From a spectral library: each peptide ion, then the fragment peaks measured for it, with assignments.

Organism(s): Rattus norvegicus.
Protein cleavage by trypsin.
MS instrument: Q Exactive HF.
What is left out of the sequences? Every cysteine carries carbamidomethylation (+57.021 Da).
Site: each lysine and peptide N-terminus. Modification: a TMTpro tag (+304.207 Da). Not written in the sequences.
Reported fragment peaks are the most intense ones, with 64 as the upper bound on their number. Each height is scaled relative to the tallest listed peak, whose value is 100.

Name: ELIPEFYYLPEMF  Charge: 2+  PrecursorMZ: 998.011
120.081   41 = imm(F)
136.076   54 = imm(Y)
138.055   28
144.066   4
159.092   6
166.086   8 = y1
168.065   9
169.134   6
175.119   8
183.149   5 = IP-CO internal
185.092   4
186.076   8
199.108   23 = PE-CO internal
204.087   22
211.144   5 = IP internal
213.087   5
227.103   65 = PE internal
227.341   5
230.170   5
274.092   10
297.127   13 = y2
305.215   10 = whole tag
322.188   14
342.129   5
348.257   37
358.143   14 = PEM internal
366.140   8
374.171   8 = PEF internal
388.288   5
392.246   9
404.283   4
434.257   14 = b1
443.764   6
451.320   18
517.299   4
519.345   5 = a2
523.222   20 = y4
547.341   32 = b2
564.404   6
585.335   8
605.394   7
632.430   8 = a3
635.331   8
635.440   4
659.425   5
660.425   100 = b3
717.482   5
782.398   17
786.343   6
788.520   5
886.519   28 = b5
888.533   6
895.482   11
949.408   8
964.508   5
985.475   6
1005.594   5 = a6
1025.524   5
1033.589   33 = b6
1055.517   5
1196.650   19 = b7
1301.661   5
1359.716   10 = b8
1427.638   6
ID confidence: near certain

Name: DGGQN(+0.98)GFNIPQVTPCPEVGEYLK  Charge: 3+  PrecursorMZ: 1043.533
115.087   8
120.081   13 = imm(F)
138.055   4
198.124   5 = PQ-CO internal
199.108   3 = TP internal
204.087   3
226.119   39 = PQ internal
227.103   7 = PE internal
230.096   7 = PC-CO internal
230.170   3
258.091   17 = PC internal
262.118   4 = FN internal
297.192   3
305.214   4 = whole tag
323.225   3
325.187   22 = NIP internal
326.170   6 = PEV internal
408.224   9
420.241   9 = b1
426.235   16 = PQVT internal
434.167   3 = N(+0.98)GFN internal
451.320   27 = y1
484.188   8 = PCPE internal
512.235   3 = PEVGE internal
534.285   5 = b3
564.404   17 = y2
583.254   4 = PCPEV internal
634.348   3 = a4
662.343   26 = b4
680.355   4
727.468   22 = y3
769.318   3
777.370   30 = b5
817.364   3 = b6-NH3
834.391   23 = b6
856.510   7 = y4
913.531   47 = y5
953.464   5 = a7
979.524   4
981.460   14 = b7
1012.600   16 = y6
1067.507   7 = a8
1077.482   4 = b8-H2O
1079.498   3
1095.503   81 = b8
1141.640   3 = y7
1163.569   3
1164.598   3
1180.592   24 = a9
1191.566   7 = b9-NH3
1208.587   100 = b9
1220.686   4 = y8-H2O
1238.696   60 = y8
1398.726   9 = y9
1433.697   6 = b11
1477.771   3 = y10-H2O
1495.779   60 = y10
1532.768   5 = b12
1596.826   17 = y11
1633.813   3 = b13
1902.993   3 = y14-H2O
1921.006   10 = y14
2014.135   6
2086.039   12
ID confidence: near certain